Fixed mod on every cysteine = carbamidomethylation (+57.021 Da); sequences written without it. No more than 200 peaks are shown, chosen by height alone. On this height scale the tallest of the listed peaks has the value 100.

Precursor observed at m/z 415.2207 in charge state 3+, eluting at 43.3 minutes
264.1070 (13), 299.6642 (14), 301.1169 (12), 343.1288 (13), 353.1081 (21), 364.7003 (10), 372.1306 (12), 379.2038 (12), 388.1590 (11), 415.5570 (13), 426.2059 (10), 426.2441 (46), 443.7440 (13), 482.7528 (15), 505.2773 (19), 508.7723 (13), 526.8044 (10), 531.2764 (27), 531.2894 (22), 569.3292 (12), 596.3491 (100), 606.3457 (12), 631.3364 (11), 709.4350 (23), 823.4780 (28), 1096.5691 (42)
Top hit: FSGENLGIHAAK
ID confidence: high
Modifications: none
Chemical formula: C55H86N16O17
Monoisotopic mass: 1242.6357 Da
Explained intensity: 48%
Cleavages seen: 6 of 11
Neutral mass: 1242.640 Da
Explained peaks:
m/z 426.2441: y4
m/z 505.2773: y10 2+
m/z 596.3491: y6
m/z 709.4350: y7
m/z 823.4780: y8
m/z 1096.5691: y11

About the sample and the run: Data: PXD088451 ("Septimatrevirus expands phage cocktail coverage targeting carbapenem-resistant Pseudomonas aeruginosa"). Digestion: trypsin. What were the spectra measured on? timsTOF HT.